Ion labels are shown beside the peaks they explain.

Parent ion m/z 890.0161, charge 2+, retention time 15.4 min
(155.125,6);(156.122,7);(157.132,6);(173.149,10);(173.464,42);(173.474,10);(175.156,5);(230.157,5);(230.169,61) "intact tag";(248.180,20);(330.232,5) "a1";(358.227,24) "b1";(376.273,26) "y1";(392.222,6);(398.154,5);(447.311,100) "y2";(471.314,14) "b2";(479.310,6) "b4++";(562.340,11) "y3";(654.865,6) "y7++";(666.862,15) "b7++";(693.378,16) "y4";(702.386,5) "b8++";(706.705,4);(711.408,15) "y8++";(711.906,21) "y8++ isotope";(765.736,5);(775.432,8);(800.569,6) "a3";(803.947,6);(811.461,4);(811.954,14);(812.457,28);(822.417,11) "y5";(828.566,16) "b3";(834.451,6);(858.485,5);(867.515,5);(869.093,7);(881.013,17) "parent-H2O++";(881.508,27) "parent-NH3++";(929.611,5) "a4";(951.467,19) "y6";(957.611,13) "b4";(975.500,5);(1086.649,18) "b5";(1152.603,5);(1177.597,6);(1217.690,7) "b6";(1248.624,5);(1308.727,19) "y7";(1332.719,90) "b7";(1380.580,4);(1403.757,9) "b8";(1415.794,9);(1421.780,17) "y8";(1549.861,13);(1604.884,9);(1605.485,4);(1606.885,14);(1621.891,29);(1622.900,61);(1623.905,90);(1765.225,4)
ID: [+229.1629]-QIK[+229.1629]EEMDAK[+229.1629]
Est. probability: 99%
Could also be: -
Modifications: a TMT 6/10/11-plex tag on the N-terminus, a TMT 6/10/11-plex tag on K3 and a TMT 6/10/11-plex tag on K9
Molecular formula: C69[13C]12H138N15[15N]3O23S
Precursor mass error: -2.3 ppm
Share of listed intensity explained: 56%
Backbone bonds with an ion: 8 of 8
From protein: Ribosomal protein L19 (CTHT_0047080, G0S9T3)

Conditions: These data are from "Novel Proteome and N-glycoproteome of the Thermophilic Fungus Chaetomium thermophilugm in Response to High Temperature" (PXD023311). The sample comes from Thermochaetoides thermophila. Recorded for this sample: strain: CGMCC 3.17990; material: mycelium; medium: CCM medium; time: 3 days growth; temperature: 30, 50 and 55 °C mixed in one TMT set; fraction: 14. For digestion, trypsin was used. Fragmentation: HCD; instrument: Q Exactive Plus.